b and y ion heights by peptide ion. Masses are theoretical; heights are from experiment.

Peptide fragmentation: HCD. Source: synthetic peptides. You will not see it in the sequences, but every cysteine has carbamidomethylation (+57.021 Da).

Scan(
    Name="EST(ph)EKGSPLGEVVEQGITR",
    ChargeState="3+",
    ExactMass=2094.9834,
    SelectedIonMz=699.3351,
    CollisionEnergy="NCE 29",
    mz=[175.119, 217.082, 276.167, 389.251, 401.725, 446.272, 448.673, 451.259, 505.216, 533.726, 574.331, 598.248, 647.782, 703.373, 785.433, 799.287, 802.442, 901.510, 1009.424, 1030.553, 1066.445, 1087.574, 1195.488, 1294.556],
    y=[9, 2, 15, 6, 5, 37, 4, 4, 2, 7, 42, 26, 10, 89, 5, 7, 100, 21, 5, 4, 4, 14, 16, 3],
    label=["y1", "b2", "y2", "y3", "y7++", "y4", "b8++", "y8++", "b9++", "b10++", "y5", "b11++", "b12++", "y6", "y15++", "b7", "y7", "y8", "b9", "y9", "b10", "y10", "b11", "b12"]
)

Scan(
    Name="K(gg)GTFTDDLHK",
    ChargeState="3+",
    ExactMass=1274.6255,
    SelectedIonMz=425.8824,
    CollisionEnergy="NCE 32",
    mz=[147.113, 199.132, 256.645, 284.172, 300.167, 314.158, 364.682, 397.256, 401.214, 438.217, 512.283, 517.251, 548.283, 627.310, 728.357, 875.426, 976.473, 1033.495],
    y=[28, 13, 18, 78, 31, 12, 14, 43, 67, 13, 48, 8, 19, 100, 96, 19, 6, 12],
    label=["y1", "y3++", "y4++", "y2", "b2", "y5++", "y6++", "y3", "b3", "y7++", "y4", "y9++", "b4", "y5", "y6", "y7", "y8", "y9"]
)

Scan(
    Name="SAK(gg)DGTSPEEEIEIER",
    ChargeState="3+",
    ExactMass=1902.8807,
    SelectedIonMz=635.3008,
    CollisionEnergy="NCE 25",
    mz=[159.076, 175.119, 304.162, 330.190, 401.214, 417.246, 459.232, 494.223, 516.241, 546.288, 558.744, 572.280, 573.263, 615.796, 623.265, 659.372, 674.310, 744.328, 761.342, 788.415, 873.413, 917.457, 1046.500, 1116.480, 1143.553, 1245.523],
    y=[10, 7, 12, 9, 12, 21, 4, 3, 8, 58, 9, 100, 5, 14, 17, 46, 13, 6, 40, 35, 19, 37, 14, 7, 17, 14],
    label=["b2", "y1", "y2", "y5++", "b3", "y3", "y7++", "b9++", "b4", "y4", "b10++", "y9++", "b5", "y10++", "b11++", "y5", "b6", "b13++", "b7", "y6", "y14++", "y7", "y8", "b10", "y9", "b11"]
)

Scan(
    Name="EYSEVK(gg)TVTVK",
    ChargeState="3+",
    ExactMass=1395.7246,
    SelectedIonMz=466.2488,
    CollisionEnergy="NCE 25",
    mz=[147.113, 246.181, 274.176, 293.113, 347.229, 395.245, 444.779, 446.297, 509.188, 509.301, 547.345, 552.817, 608.256, 634.348, 789.483, 888.551],
    y=[25, 13, 3, 5, 53, 83, 51, 30, 3, 3, 100, 36, 2, 7, 11, 8],
    label=["y1", "y2", "y5++", "b2", "y3", "y6++", "y7++", "y4", "b4", "y8++", "y5", "y9++", "b5", "y10++", "y6", "y7"]
)

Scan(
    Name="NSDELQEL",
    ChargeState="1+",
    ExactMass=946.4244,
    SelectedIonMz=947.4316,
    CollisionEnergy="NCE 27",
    mz=[132.102, 202.082, 261.145, 317.109, 389.203, 446.152, 502.287, 559.236, 631.330, 687.294, 816.337],
    y=[14, 24, 5, 18, 27, 100, 9, 53, 1, 31, 31],
    label=["y1", "b2", "y2", "b3", "y3", "b4", "y4", "b5", "y5", "b6", "b7"]
)

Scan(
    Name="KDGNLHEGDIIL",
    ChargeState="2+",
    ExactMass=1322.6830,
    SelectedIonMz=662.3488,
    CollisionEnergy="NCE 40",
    mz=[132.102, 244.129, 245.186, 301.151, 333.172, 415.194, 426.204, 483.717, 528.278, 540.259, 665.337, 794.379, 851.401, 966.428, 1079.512],
    y=[9, 5, 14, 1, 11, 4, 8, 100, 11, 5, 19, 5, 2, 36, 10],
    label=["y1", "b2", "y2", "b3", "b6++", "b4", "b8++", "b9++", "b5", "b10++", "b6", "b7", "b8", "b9", "b10"]
)